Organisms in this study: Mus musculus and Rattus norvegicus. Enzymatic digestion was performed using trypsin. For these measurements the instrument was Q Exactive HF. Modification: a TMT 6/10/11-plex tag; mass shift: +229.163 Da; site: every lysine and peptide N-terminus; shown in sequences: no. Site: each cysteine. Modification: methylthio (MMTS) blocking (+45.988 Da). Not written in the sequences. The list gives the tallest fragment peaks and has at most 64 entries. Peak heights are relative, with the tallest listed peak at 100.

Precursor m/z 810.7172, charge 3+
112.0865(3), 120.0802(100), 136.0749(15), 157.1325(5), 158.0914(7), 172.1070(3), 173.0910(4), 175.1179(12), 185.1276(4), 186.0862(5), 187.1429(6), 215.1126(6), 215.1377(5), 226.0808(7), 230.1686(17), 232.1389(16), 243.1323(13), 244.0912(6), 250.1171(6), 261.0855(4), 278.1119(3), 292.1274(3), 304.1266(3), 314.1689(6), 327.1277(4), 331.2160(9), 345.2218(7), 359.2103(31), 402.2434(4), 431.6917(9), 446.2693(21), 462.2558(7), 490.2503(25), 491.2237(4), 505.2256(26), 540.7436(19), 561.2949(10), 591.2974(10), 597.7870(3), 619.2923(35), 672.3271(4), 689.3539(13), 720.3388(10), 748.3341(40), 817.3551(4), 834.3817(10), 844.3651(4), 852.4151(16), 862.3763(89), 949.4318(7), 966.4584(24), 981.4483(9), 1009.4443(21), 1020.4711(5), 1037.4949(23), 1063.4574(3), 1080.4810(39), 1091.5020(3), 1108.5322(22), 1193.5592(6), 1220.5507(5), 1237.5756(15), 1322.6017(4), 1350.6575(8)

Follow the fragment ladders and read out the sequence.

The precursor sits at m/z 810.7172 with charge 3+, so the neutral mass is 2429.130 Da.

y ladder from the C-terminus, baseline water + proton = 19.018:
y1 175.1179: +156.1001 = R
y2 232.1389: +57.0210 = G
y3 345.2218: +113.0829 = L/I
y4 446.2693: +101.0475 = T
y5 561.2949: +115.0256 = D
y6 689.3539: +128.0590 = Q
y7 852.4151: +163.0612 = Y
y8 966.4584: +114.0433 = N
y9 1037.4949: +71.0365 = A
y10 1108.5322: +71.0373 = A
y11 1237.5756: +129.0434 = E
y12 1350.6575: +113.0819 = L/I
Spacing between the final y ion and MH+: 1079.48 = unidentified residues

Series: b; read from: N-terminus; start: a proton (1.007):
b1 359.2103: +358.2030 = E with the terminal +229.16
b2 490.2503: +131.0400 = M
b3 619.2923: +129.0420 = E
b4 748.3341: +129.0418 = E
b5 862.3763: +114.0422 = N
b6 1009.4443: +147.0680 = F
b7 1080.4810: +71.0367 = A
b8 1193.5592: +113.0782 = L/I
b9 1322.6017: +129.0425 = E

Peptide: EMEENFALEAANYQDTIGR | calculated mass: 2429.137 Da. Caveat: nothing in these steps tells L from I.

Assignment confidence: almost certain
Ions assigned: {"112.0865": "Imm-R-NH3", "120.0802": "Imm-F", "136.0749": "Imm-Y", "157.1325": "int(AL-CO)", "158.0914": "y1-NH3", "175.1179": "y1", "185.1276": "int(AL)", "186.0862": "int(AN)", "187.1429": "int(TI-CO)", "215.1126": "y2-NH3", "215.1377": "int(TI)", "226.0808": "int(EN-H2O)", "230.1686": "whole tag", "232.1389": "y2", "243.1323": "int(LE)", "244.0912": "int(EN)", "250.1171": "int(NY-CO)", "278.1119": "int(NY)", "292.1274": "int(YQ)", "314.1689": "int(ALE)", "331.2160": "a1", "345.2218": "y3", "359.2103": "b1", "446.2693": "y4", "462.2558": "a2", "490.2503": "b2", "561.2949": "y5", "591.2974": "a3", "619.2923": "b3", "672.3271": "y6-NH3", "689.3539": "y6", "720.3388": "a4", "748.3341": "b4", "834.3817": "a5", "844.3651": "b5-H2O", "852.4151": "y7", "862.3763": "b5", "949.4318": "y8-NH3", "966.4584": "y8", "981.4483": "a6", "1009.4443": "b6", "1020.4711": "y9-NH3", "1037.4949": "y9", "1063.4574": "b7-NH3", "1080.4810": "b7", "1091.5020": "y10-NH3", "1108.5322": "y10", "1193.5592": "b8", "1220.5507": "y11-NH3", "1237.5756": "y11", "1322.6017": "b9", "1350.6575": "y12"}